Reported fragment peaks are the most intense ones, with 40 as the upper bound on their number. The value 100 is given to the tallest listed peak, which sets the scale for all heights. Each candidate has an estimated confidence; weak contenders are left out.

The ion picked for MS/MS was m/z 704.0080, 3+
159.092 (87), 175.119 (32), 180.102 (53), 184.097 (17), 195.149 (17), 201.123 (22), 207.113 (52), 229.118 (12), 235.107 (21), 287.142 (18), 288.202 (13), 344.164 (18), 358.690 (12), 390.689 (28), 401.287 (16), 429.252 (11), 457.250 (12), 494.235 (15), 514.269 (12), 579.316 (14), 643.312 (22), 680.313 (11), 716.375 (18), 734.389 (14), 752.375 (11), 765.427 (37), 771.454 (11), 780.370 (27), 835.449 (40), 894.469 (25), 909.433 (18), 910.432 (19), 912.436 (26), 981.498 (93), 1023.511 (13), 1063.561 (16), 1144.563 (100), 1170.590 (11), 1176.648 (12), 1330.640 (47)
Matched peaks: 175.119: y(1), 288.202: y(2), 401.287: y(3), 765.427: y(6), 894.469: y(7), 981.498: y(8), 1144.563: y(9), 1330.640: y(10), 912.436: y(15) 2+, 287.142: b(2), 344.164: b(3), 457.250: b(4), 514.269: b(5), 643.312: b(6), 780.370: b(7), 390.689: b(7) 2+, 579.316: b(6)-CH4SO, 716.375: b(7)-CH4SO, 429.252: a(4), 752.375: a(7), 159.092: immonium W
Proposed peptide: [Delta:H(2)C(2)]-LM[Oxidation]GLGEHWYSESNYILR
Certainty: good, 90%
PTMs: an acetaldehyde adduct on the N-terminus and oxidation on M2; Monoisotopic mass: 2108.9990 Da; Error: +1.5 ppm; Matched intensity: 63%; Organism: Drosophila melanogaster; Precursor neutral mass: 2109.002 Da

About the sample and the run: The analysed material came from Drosophila melanogaster. Experimental condition: material: larval hemolymph; genotype: fat body Mgat2-V5-TurboID (Golgi-targeted); treatment: wing disc ablation. The proteins had been digested by trypsin. Peptides were fragmented with HCD and the spectra were recorded on Q Exactive.